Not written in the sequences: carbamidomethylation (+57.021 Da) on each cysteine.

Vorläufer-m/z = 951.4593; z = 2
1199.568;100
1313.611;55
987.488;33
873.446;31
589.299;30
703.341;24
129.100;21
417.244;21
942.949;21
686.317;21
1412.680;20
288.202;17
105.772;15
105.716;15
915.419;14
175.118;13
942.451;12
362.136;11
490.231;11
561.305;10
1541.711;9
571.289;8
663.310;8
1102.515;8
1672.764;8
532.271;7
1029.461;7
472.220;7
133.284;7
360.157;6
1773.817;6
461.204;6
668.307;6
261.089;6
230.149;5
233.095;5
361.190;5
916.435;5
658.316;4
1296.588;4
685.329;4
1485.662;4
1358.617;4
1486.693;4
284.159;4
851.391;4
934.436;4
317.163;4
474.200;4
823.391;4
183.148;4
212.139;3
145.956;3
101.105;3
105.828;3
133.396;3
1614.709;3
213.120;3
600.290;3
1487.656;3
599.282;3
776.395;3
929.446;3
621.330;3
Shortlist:
1. KTMEVNPDNPIMDELR (prob. 99%)
Chemical formula: C79H132N22O28S2 | Matched intensity: 83% | Backbone bonds with an ion: 15 of 15 | Species: Marchantia polymorpha | Observed mass: 1900.904 Da | Order not shown by the fragments: none
Peak identities: a(1) at 101.11, y(1) at 175.12, b(2)-18 at 212.14, b(2)-17 at 213.12, b(2) at 230.15, internal TM at 233.10, internal ME at 261.09, y(2) at 288.20, internal MEV at 360.16, b(3) at 361.19, internal TME at 362.14, y(3) at 417.24, internal TMEV at 461.20, b(4)-18 at 472.22, internal MEVN at 474.20, b(4) at 490.23, y(4) at 532.27, a(5) at 561.31, b(5)-18 at 571.29, b(5) at 589.30, y(10)^2 at 600.29, y(5) at 663.31, internal PDNPIM at 668.31, b(6)-18 at 685.33, b(6)-17 at 686.32, b(6) at 703.34, y(6) at 776.40, y(7) at 873.45, b(8) at 915.42, precursor-18^2 at 942.45, precursor-17^2 at 942.95, y(8) at 987.49, b(9) at 1029.46, y(9) at 1102.52, y(10) at 1199.57, y(11)-17 at 1296.59, y(11) at 1313.61, y(12) at 1412.68, b(13) at 1485.66, y(13) at 1541.71, b(14) at 1614.71, y(14) at 1672.76, y(15) at 1773.82

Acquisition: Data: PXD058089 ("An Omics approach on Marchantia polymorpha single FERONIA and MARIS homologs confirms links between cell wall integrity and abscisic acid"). Organism(s): Marchantia polymorpha. Sample details: run type: fraction series; material: thallus with rhizoids; pooled conditions: Tak-1, Tak-2, Mpfer-1, Mpmri-1; extract: strong cation exchange fractionation; fraction: SCX fraction 8. Enzyme: trypsin. Instrument = Q Exactive Plus; fragmentation = HCD.